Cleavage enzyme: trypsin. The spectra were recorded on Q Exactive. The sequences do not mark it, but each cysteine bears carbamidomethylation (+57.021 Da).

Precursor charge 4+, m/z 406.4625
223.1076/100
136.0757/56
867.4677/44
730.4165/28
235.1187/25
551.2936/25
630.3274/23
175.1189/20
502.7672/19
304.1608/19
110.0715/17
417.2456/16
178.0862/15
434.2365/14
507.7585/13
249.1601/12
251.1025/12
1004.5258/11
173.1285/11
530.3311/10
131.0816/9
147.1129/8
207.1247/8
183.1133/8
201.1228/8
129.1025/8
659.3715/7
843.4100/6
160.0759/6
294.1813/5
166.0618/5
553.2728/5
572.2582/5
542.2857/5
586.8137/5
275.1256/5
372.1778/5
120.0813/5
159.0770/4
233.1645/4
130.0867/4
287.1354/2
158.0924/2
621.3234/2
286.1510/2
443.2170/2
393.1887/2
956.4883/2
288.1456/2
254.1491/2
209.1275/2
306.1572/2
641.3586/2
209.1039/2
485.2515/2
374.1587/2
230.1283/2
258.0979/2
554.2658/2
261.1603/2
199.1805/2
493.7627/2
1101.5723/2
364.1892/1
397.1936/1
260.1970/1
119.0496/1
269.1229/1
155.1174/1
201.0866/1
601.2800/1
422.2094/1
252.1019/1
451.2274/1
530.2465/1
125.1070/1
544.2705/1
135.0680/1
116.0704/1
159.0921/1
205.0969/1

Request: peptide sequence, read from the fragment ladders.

For precursor m/z 406.4625 and charge 4+: neutral mass 1621.821 Da.

y series, read from the C-terminus, starting from water plus a proton (19.018):
y1 175.1189: +156.1011 = R
y2 304.1608: +129.0419 = E
y3 417.2456: +113.0848 = L/I
y4 530.3311: +113.0855 = L/I
y5 659.3715: +129.0404 = E
y6 730.4165: +71.0450 = A
y7 867.4677: +137.0512 = H
y8 1004.5258: +137.0581 = H
y9 1101.5723: +97.0465 = P
Difference between MH+ and the last y ion: 521.26 = residues left unassigned

b ions in order from the N-terminus, measured from a proton (1.007):
b2 251.1025: +250.0952 = perhaps S + Y (order unknown)
b3 364.1892: +113.0867 = L/I

The complement of y 1101.5723 lies 158.07 from b 364.1892: perhaps A + S, or G + T (order unknown)

Together the steps give <250.0952>L<158.07>PHHAELLER, with each open stretch written as its mass. Leu and Ile weigh the same, so both are written L.

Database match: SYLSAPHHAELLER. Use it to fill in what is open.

250.0952 Da is SY, whose residues add up to 250.095.
158.07 Da is SA, whose residues add up to 158.069.
Calculated mass 1621.821 Da; observed 1621.821 Da.

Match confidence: near certain, 99%
Identified fragments: imm. H (110.07), int. SA-CO (131.08), imm. Y (136.08), y1-NH3 (158.09), int. SA (159.08), int. LS-CO (173.13), y1 (175.12), int. LS-H2O (183.11), int. AE (201.09), int. LS (201.12), int. PH-CO (207.12), int. HA (209.10), y3²⁺ (209.13), a2 (223.11), int. PH (235.12), b2 (251.10), int. HH (275.13), y2-H2O (286.15), y2-NH3 (287.14), y2 (304.16), int. APH (306.16), b3 (364.19), int. PHH (372.18), int. SAPH (393.19), y3 (417.25), y7²⁺ (434.24), int. APHH (443.22), int. HAEL (451.23), y8-H2O²⁺ (493.76), y8²⁺ (502.77), y4 (530.33), y9-H2O²⁺ (542.29), y9²⁺ (551.29), int. PHHAE (572.26), y10²⁺ (586.81), y11-H2O²⁺ (621.32), y11²⁺ (630.33), y5-H2O (641.36), y5 (659.37), y6 (730.42), y7 (867.47), y8 (1004.53), y9 (1101.57)